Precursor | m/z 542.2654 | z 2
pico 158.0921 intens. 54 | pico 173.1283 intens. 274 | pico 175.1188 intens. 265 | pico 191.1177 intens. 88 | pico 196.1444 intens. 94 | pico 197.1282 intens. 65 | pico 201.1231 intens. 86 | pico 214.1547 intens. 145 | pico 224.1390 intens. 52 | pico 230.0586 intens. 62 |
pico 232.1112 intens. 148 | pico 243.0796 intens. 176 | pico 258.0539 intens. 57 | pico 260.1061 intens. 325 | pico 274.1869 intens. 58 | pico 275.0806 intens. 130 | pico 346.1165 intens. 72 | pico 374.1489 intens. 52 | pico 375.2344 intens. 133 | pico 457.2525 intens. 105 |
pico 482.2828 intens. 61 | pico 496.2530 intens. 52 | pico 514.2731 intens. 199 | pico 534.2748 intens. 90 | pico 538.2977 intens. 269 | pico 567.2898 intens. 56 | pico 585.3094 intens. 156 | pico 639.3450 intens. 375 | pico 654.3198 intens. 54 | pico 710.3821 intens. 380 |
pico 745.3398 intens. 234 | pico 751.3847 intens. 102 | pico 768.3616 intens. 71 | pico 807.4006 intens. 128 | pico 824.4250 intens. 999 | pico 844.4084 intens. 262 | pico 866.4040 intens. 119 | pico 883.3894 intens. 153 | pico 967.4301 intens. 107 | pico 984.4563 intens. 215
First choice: VC(cam)NATYTVR (prob. 0.99)
PTMs: carbamidomethylation on C2
Monoisotopic mass: 1082.5179 Da
Matched intensity: 62%
From protein: Glutamate dehydrogenase (SPO1743, Q5LSM4)
Organism: Ruegeria pomeroyi
Stretches of unproven order: none
Annotation: y_1 at 175.1188 | y_2 at 274.1869 | y_3 at 375.2344 | y_4 at 538.2977 | y_5 at 639.3450 | y_6 at 710.3821 | y_7 at 824.4250 | y_8 at 984.4563 | b_2 at 260.1061 | b_3 at 374.1489 | y_1-NH3 at 158.0921 | y_7-NH3 at 807.4006 | y_8-NH3 at 967.4301 | a_2 at 232.1112 | internal TV-CO at 173.1283 | internal TV at 201.1231 | internal C(cam)N at 275.0806 | internal C(cam)NA at 346.1165

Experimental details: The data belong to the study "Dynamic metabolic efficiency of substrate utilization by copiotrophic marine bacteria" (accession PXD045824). The study covers Alteromonas macleodii and Ruegeria pomeroyi DSS-3. Conditions of this sample: strain: DSS-3; material: cells; medium: acetate. The sample was digested using trypsin. Spectra were acquired on Orbitrap Fusion.